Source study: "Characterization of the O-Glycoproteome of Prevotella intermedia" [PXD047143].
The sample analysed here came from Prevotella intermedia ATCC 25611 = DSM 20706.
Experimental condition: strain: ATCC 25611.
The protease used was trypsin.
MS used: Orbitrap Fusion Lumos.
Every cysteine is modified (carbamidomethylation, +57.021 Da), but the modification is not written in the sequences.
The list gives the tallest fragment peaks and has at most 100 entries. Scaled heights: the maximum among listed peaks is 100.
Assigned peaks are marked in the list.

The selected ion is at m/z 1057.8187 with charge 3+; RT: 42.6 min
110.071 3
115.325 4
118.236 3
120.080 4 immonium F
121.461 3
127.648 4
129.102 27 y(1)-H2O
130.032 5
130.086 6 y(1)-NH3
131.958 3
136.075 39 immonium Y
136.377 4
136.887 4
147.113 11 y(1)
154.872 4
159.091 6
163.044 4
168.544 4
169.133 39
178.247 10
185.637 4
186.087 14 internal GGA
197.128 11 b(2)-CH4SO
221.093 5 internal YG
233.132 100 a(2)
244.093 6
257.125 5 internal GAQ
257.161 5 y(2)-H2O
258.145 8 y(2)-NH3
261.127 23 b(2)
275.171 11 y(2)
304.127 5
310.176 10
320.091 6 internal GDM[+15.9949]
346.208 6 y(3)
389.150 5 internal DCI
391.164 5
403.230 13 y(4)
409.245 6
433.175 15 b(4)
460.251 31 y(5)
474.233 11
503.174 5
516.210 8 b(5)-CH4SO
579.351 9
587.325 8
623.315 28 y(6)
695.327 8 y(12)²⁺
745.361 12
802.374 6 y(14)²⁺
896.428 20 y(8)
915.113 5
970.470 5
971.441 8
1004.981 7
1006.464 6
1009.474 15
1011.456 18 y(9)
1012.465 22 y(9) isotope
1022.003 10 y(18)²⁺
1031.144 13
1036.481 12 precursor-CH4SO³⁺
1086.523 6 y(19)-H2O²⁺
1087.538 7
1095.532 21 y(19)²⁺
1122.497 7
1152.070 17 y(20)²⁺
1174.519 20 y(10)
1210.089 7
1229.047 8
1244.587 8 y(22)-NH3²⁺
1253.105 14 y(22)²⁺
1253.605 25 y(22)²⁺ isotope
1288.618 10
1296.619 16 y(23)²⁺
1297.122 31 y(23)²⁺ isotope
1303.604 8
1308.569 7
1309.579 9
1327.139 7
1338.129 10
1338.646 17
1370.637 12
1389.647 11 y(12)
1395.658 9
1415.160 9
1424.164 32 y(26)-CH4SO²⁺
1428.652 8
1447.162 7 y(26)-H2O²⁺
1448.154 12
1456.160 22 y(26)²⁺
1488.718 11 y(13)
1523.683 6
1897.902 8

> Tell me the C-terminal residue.
Lysine (K).

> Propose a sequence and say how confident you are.
M[+15.9949]IGDM[+15.9949]SSDIFSRPVDVSKYDCIYGGAQK
Chance of being right: 0.99
Could also be: none

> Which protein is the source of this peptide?
Phosphoserine aminotransferase (serC, A0A2D3L5L3), residues 163 to 190.

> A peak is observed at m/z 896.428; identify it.
m/z 896.428 is identified as y(8), representing the last 8 residues (CIYGGAQK), charge 1+.

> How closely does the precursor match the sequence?
A theoretical m/z of 1057.8192 puts the error at -0.5 ppm.